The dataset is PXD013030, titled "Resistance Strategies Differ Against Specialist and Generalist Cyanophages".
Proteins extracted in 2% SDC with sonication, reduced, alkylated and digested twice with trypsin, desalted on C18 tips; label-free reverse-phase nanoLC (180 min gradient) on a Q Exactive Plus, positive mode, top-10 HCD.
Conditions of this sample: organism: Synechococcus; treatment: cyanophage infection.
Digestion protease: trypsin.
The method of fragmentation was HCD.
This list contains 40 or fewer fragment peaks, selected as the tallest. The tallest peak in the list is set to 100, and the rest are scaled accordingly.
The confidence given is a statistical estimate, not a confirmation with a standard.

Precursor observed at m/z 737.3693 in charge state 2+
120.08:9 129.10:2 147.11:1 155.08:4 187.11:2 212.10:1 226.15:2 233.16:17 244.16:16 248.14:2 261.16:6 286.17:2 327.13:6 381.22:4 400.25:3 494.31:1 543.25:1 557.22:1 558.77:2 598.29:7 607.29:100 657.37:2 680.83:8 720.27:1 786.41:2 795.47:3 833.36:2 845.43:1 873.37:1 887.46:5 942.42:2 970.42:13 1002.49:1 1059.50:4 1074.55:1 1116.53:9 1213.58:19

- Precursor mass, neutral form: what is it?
  Computed: 1472.724 Da. Method: (m/z − 1.00728) × 2.

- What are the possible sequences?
  IFPGGDTEYLHPK
P(correct): 99%

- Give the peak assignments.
  y1 = 147.11 | y2 = 244.16 | y3 = 381.22 | y4 = 494.31 | y5 = 657.37 | y6 = 786.41 | y7 = 887.46 | y8 = 1002.49 | y9 = 1059.50 | y10 = 1116.53 | y10++ = 558.77 | y11 = 1213.58 | y11++ = 607.29 | y12++ = 680.83 | b2 = 261.16 | y1-H2O = 129.10 | y2-H2O = 226.15 | y11-H2O++ = 598.29 | a2 = 233.16 | internal-PG = 155.08 | internal-PGG = 212.10 | internal-PGGD = 327.13 | internal-PGGDTE = 557.22 | F immonium = 120.08